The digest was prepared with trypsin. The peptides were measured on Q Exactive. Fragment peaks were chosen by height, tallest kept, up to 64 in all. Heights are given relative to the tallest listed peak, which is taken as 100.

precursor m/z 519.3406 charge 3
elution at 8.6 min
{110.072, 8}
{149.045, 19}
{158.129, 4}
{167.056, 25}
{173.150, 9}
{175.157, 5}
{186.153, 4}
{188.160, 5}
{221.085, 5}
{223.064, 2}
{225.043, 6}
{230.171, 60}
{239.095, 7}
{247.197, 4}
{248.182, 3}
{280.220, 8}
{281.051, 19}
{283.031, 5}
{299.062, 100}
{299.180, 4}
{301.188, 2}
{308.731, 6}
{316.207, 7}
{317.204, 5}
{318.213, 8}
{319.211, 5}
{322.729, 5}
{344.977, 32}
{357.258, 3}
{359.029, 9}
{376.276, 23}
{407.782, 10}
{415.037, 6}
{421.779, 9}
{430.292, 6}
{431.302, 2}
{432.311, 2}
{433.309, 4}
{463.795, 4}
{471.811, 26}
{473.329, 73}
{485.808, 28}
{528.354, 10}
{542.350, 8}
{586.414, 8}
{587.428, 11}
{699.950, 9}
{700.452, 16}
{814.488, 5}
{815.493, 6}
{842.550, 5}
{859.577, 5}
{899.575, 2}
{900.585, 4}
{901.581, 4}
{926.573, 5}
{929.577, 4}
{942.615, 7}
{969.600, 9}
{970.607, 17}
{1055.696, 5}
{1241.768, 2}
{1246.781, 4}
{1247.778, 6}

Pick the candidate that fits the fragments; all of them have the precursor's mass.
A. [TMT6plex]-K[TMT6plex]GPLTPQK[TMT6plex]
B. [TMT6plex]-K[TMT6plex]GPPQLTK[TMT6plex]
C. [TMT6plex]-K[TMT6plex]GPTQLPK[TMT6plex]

Candidate C.

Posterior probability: 0.99
Ion assignments: 376.276 is y1+, 473.329 is y2+, 586.414 is y3+, 969.600 is y7+, 587.428 is b1+, 322.729 is b2++, 842.550 is b4+, 421.779 is b4++, 970.607 is b5+, 485.808 is b5++, 542.350 is b6++, 942.615 is a5+, 230.171 is cleaved tag